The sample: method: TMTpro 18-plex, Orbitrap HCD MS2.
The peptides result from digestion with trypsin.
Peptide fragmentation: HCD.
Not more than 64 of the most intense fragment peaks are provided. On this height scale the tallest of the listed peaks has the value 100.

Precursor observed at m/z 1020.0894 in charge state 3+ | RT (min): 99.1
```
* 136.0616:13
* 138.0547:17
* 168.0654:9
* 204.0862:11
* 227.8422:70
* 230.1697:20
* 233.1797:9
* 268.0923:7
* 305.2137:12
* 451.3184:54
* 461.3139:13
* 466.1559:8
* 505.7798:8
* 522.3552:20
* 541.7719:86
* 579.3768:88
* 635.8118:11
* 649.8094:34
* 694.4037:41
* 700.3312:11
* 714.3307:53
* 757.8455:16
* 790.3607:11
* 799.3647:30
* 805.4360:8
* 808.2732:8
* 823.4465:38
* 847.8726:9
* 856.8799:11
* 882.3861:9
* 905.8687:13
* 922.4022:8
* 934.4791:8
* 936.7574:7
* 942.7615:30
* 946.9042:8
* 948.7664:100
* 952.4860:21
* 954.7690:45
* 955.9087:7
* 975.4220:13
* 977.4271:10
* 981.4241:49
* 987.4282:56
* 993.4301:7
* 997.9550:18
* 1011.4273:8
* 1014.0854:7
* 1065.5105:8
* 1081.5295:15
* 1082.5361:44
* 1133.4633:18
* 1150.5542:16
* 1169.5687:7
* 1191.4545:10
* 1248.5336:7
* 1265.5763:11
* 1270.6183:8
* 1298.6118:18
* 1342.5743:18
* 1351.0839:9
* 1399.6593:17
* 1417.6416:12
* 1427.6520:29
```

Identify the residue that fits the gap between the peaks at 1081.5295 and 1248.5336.
Gap 167.0041: serine (S) with phosphorylation, residue mass 166.9984.

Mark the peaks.
- intact tag, 305.2137
- y_1, 451.3184
- b_1, 461.3139
- y_2, 522.3552
- b_8++, 541.7719
- y_3, 579.3768
- b_10++, 649.8094
- y_4, 694.4037
- b_11++, 714.3307
- b_12++, 757.8455
- b_13-H3PO4++, 799.3647
- y_5-H2O, 805.4360
- y_5, 823.4465
- b_14-H3PO4++, 856.8799
- b_14++, 905.8687
- y_6-H2O, 934.4791
- y_6, 952.4860
- prec-H3PO4+++, 987.4282
- prec-H2O+++, 1014.0854
- b_8-NH3, 1065.5105
- y_7, 1081.5295
- b_8, 1082.5361
- y_8-H3PO4, 1150.5542
- b_9, 1169.5687
- b_19-H3PO4++, 1191.4545
- y_8, 1248.5336
- y_9-H3PO4, 1265.5763
- a_10, 1270.6183
- b_10, 1298.6118
- a_11, 1399.6593
- b_11, 1427.6520

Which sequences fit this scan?
1) (tmtpro)-RSSSGSTDSEEST(ph)DS(ph)EEEDGAK(tmtpro)	90%
2) (tmtpro)-RSSSGSTDSEES(ph)TDS(ph)EEEDGAK(tmtpro)	10%
Too few site-determining ions to place the modification firmly.

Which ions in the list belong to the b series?
b1, b8, b9, b10, b11, b12 and b14.

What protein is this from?
Serine/threonine-protein phosphatase 6 regulatory subunit 3 (PPP6R3, Q5H9R7), residues 637 to 658.

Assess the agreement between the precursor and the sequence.
We calculate m/z 1020.0896, so the error is -0.2 ppm.